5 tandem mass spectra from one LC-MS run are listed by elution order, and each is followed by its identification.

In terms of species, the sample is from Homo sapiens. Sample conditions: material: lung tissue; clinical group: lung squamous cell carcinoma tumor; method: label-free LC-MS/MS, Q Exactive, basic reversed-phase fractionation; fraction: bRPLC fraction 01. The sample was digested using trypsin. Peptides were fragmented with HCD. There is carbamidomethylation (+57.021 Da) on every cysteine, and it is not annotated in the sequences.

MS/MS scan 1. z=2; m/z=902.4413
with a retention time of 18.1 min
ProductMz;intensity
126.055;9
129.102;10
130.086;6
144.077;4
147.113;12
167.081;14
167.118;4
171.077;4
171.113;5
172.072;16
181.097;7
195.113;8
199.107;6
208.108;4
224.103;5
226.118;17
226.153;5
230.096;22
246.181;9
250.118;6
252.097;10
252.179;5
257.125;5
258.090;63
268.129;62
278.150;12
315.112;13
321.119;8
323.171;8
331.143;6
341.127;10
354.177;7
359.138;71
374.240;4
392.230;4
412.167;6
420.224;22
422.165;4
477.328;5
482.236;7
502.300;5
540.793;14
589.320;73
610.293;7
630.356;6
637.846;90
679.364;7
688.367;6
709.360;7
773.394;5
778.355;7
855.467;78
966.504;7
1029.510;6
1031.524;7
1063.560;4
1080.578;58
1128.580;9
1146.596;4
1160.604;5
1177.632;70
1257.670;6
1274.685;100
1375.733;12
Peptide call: [Carbamyl]-QPCTPPPQPQQQQVK
ID confidence: 0.99
Competing matches: none found
Molecular formula: C76H122N24O25S
Calculated monoisotopic mass: 1802.8734 Da
Precursor mass error: -2.9 ppm
Backbone bonds with an ion: 11 of 14
Fragment annotation:
- y1-H2O, 129.10
- y1-NH3, 130.09
- a1, 144.08
- y1, 147.11
- int(PP-CO), 167.12
- int(TP-CO), 171.11
- b1, 172.07
- int(TP-H2O), 181.10
- int(PP), 195.11
- int(TP), 199.11
- int(PQ), 226.12
- int(PC-CO), 230.10
- y2, 246.18
- b2-NH3, 252.10
- int(QQ), 257.13
- int(PC), 258.09
- int(PPQ), 323.17
- int(PCT-H2O), 341.13
- int(QPQ), 354.18
- int(PCT), 359.14
- y3, 374.24
- int(PPPQ), 420.22
- int(QPQQ), 482.24
- y4, 502.30
- y9++, 540.79
- y10++, 589.32
- int(PQQQQ), 610.29
- y5, 630.36
- y11++, 637.85
- y12-H2O++, 679.36
- y12++, 688.37
- int(PQQQQV), 709.36
- y7, 855.47
- y8-NH3, 966.50
- y9-NH3, 1063.56
- y9, 1080.58
- y10-NH3, 1160.60
- y10, 1177.63
- y11, 1274.69
- y12, 1375.73

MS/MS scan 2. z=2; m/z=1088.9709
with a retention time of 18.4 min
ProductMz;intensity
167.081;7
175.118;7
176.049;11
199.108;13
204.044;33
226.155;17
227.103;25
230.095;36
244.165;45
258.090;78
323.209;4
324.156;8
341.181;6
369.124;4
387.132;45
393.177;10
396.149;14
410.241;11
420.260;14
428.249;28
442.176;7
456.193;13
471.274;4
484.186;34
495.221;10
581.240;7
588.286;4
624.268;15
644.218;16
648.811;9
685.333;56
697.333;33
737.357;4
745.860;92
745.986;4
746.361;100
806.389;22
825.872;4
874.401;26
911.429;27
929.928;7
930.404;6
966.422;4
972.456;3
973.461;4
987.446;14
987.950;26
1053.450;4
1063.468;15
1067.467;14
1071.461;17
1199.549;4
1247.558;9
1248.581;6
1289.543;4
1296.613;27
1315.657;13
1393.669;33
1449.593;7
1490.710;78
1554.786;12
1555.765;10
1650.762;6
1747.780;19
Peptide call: [Carbamyl]-CPEPCPPPKCPEPCPSPK
ID confidence: 0.99
Competing matches: none found
Molecular formula: C91H141N25O29S4
Calculated monoisotopic mass: 2175.9210 Da
Precursor mass error: +2.9 ppm
Backbone bonds with an ion: 13 of 17
Fragment annotation:
- a1, 176.05
- int(PE-CO), 199.11
- b1, 204.04
- y2-H2O, 226.16
- int(PE), 227.10
- int(PC-CO), 230.10
- y2, 244.17
- int(PC), 258.09
- int(PPK), 323.21
- int(PEP), 324.16
- int(EPC-H2O), 369.12
- int(EPC), 387.13
- y4-H2O, 410.24
- int(PPPK), 420.26
- y4, 428.25
- int(PCPS), 442.18
- int(PEPC), 484.19
- int(PEPCP), 581.24
- y5, 588.29
- y11++, 648.81
- y6, 685.33
- y12++, 697.33
- y13++, 745.86
- y13++ iso1, 746.36
- y14++, 825.87
- y15++, 874.40
- y8, 911.43
- y16-H2O++, 929.93
- y16-NH3++, 930.40
- y17++, 987.45
- y17++ iso1, 987.95
- y9-H2O, 1053.45
- y9, 1071.46
- y10, 1199.55
- y11, 1296.61
- y12, 1393.67
- y13, 1490.71
- y14, 1650.76
- y15, 1747.78

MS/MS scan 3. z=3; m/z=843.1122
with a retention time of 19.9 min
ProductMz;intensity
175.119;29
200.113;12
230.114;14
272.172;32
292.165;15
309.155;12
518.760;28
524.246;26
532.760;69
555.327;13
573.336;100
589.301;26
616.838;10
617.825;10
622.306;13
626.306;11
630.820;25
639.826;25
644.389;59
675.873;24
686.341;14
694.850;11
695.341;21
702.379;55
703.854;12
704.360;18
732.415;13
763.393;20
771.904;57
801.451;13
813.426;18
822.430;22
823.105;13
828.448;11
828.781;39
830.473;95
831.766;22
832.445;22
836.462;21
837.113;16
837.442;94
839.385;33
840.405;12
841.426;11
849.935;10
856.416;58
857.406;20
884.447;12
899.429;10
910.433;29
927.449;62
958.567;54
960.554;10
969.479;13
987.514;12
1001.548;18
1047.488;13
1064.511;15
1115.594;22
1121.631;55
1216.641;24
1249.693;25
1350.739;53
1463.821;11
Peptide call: [Carbamyl]-RLLEGEDAHLTQYKKEPVTTR
ID confidence: 0.99
Competing matches: none found
Molecular formula: C109H179N33O36
Calculated monoisotopic mass: 2526.3190 Da
Precursor mass error: -1.7 ppm
Backbone bonds with an ion: 13 of 20
Fragment annotation:
- y1, 175.12
- b1, 200.11
- int(TQ), 230.11
- int(YK), 292.17
- b9-NH3++, 524.25
- b9++, 532.76
- b4, 555.33
- y5, 573.34
- b10++, 589.30
- y10-NH3++, 616.84
- b11-H2O++, 630.82
- b11++, 639.83
- y11++, 675.87
- b12-H2O++, 694.85
- b12-NH3++, 695.34
- y6, 702.38
- b12++, 703.85
- b12++ iso1, 704.36
- y12++, 732.42
- y7, 830.47
- y14++, 836.46
- prec-H2O+++, 837.11
- prec-NH3+++, 837.44
- b7-NH3, 839.39
- b7, 856.42
- b8-NH3, 910.43
- b8, 927.45
- y8, 958.57
- b9-NH3, 1047.49
- b9, 1064.51
- y9, 1121.63
- y10, 1249.69
- y11, 1350.74
- y12, 1463.82

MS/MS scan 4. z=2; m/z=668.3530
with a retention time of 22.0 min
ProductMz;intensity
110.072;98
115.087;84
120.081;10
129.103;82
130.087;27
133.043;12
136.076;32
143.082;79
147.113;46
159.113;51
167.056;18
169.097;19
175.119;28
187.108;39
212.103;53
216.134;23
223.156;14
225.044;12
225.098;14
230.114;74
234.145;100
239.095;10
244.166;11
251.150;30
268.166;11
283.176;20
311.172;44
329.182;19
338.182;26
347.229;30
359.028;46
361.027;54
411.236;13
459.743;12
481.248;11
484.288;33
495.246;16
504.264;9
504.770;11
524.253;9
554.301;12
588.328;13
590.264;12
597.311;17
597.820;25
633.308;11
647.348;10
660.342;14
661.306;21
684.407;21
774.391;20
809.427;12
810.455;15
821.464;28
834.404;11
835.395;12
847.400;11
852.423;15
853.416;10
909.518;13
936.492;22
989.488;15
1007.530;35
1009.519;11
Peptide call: [Carbamyl]-VSVADHSLHLSK
ID confidence: 0.99
Competing matches: none found
Molecular formula: C57H94N18O19
Calculated monoisotopic mass: 1334.6943 Da
Precursor mass error: -2.1 ppm
Backbone bonds with an ion: 10 of 11
Fragment annotation:
- imm(H), 110.07
- a1, 115.09
- y1-H2O, 129.10
- y1-NH3, 130.09
- b1, 143.08
- y1, 147.11
- int(SV-CO), 159.11
- int(SV-H2O), 169.10
- int(SV), 187.11
- b2-H2O, 212.10
- y2-H2O, 216.13
- int(LH-CO), 223.16
- int(HS), 225.10
- b2, 230.11
- y2, 234.15
- int(LH), 251.15
- b3-H2O, 311.17
- b3, 329.18
- int(HSL), 338.18
- y3, 347.23
- y7++, 411.24
- y8-H2O++, 459.74
- y4, 484.29
- b9++, 495.25
- y9++, 504.26
- y9++ iso1, 504.77
- y6, 684.41
- y7, 821.46
- b8-H2O, 834.40
- b8, 852.42
- y8, 936.49
- b9, 989.49
- y9, 1007.53

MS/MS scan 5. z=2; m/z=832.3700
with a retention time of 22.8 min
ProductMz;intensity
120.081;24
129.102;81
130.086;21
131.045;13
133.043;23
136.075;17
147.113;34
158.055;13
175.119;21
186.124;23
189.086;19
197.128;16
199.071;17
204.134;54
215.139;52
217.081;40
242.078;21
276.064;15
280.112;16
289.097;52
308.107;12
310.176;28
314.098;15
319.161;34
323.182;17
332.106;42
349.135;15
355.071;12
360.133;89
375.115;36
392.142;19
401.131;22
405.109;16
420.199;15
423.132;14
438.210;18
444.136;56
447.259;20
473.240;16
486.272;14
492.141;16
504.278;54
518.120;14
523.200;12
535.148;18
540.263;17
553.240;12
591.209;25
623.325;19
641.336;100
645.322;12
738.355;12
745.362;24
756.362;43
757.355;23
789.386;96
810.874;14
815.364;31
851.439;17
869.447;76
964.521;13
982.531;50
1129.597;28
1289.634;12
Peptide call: [Carbamyl]-SEDCFILDHGKDGK
ID confidence: 0.99
Competing matches: none found
Molecular formula: C69H106N20O26S
Calculated monoisotopic mass: 1662.7308 Da
Precursor mass error: -3.2 ppm
Backbone bonds with an ion: 12 of 13
Fragment annotation:
- imm(F), 120.08
- y1-H2O, 129.10
- y1-NH3, 130.09
- b1, 131.05
- imm(C(cam)), 133.04
- y1, 147.11
- y2-H2O, 186.12
- y2, 204.13
- b2-H2O, 242.08
- y3, 319.16
- int(HGK), 323.18
- b3, 375.12
- int(EDC), 405.11
- int(DCF), 423.13
- int(DHGK), 438.21
- y4, 447.26
- y5-H2O, 486.27
- y5, 504.28
- b4, 535.15
- y6-H2O, 623.33
- y6, 641.34
- y11++, 645.32
- y7-H2O, 738.36
- y7, 756.36
- y8-H2O, 851.44
- y8, 869.45
- y9-H2O, 964.52
- y9, 982.53
- y10, 1129.60
- y11, 1289.63